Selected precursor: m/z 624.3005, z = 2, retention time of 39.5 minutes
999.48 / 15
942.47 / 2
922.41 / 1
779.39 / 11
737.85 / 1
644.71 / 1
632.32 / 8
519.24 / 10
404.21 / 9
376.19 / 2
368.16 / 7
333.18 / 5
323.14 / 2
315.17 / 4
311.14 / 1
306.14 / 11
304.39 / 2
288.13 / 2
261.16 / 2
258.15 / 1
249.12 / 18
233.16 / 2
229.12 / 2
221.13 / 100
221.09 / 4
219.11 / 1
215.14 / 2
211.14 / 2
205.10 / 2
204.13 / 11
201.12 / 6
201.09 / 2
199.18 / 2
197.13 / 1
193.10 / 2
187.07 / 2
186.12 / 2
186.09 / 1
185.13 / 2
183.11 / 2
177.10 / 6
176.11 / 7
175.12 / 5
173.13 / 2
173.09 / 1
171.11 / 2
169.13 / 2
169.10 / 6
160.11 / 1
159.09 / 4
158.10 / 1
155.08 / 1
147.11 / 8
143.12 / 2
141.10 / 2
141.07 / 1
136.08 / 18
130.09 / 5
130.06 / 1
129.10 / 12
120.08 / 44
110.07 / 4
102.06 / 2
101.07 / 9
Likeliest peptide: TFGYFLDAEGK [99%]
PTMs: none; Molecular formula: C59H82N12O18; Calculated mass: 1246.5870 Da; Error: -0.4 ppm; Cleavages seen: 9 of 10; Termini: one end was not made by the enzyme
Fragment ions: 102.06 immonium E; 120.08 immonium F; 129.10 y1-H2O+; 130.09 y1-NH3+; 136.08 immonium Y; 147.11 y1+; 173.09 int(AE-CO); 177.10 int(FG-CO); 186.12 y2-H2O+; 187.07 int(DA); 193.10 int(GY-CO); 201.09 int(AE); 201.12 int(LD-CO); 204.13 y2+; 205.10 int(FG); 221.09 int(GY); 221.13 a2+; 229.12 int(LD); 233.16 int(FL-CO); 249.12 b2+; 261.16 int(FL); 288.13 b3-H2O+; 306.14 b3+; 315.17 y3-H2O+; 333.18 y3+; 368.16 int(FGY); 376.19 int(FLD); 404.21 y4+; 519.24 y5+; 632.32 y6+; 779.39 y7+; 942.47 y8+; 999.48 y9+

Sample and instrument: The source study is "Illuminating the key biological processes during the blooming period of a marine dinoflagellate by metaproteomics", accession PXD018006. The sample was obtained from Prorocentrum donghaiense. Experimental condition: material: cells (field phytoplankton); setting: coastal sea, dinoflagellate bloom area; extract: tryptic peptides, high-pH reversed-phase fraction. Protein digestion was performed with trypsin. Fragmentation: HCD; instrument: Q Exactive HF.